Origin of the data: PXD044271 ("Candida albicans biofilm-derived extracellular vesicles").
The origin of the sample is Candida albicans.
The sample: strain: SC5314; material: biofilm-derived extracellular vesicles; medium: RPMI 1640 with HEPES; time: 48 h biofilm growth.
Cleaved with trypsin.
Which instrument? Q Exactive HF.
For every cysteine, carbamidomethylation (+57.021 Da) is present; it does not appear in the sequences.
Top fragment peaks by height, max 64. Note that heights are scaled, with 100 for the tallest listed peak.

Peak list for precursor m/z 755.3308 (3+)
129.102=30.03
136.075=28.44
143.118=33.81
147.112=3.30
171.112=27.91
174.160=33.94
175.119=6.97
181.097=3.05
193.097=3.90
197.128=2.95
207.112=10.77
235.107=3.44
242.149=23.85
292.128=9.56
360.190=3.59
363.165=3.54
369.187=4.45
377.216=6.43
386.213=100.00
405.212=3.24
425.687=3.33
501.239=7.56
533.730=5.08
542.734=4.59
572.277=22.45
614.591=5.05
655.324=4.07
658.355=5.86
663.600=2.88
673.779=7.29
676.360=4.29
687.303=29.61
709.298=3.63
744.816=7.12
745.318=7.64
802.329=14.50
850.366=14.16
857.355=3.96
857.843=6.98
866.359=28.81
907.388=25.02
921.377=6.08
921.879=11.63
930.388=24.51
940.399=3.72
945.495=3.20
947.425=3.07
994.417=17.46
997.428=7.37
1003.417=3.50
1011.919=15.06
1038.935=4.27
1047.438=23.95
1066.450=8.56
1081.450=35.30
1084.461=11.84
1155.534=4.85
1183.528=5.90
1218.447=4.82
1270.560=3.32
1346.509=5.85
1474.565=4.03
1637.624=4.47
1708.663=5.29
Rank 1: unidentified
Measured neutral mass: 2262.971 Da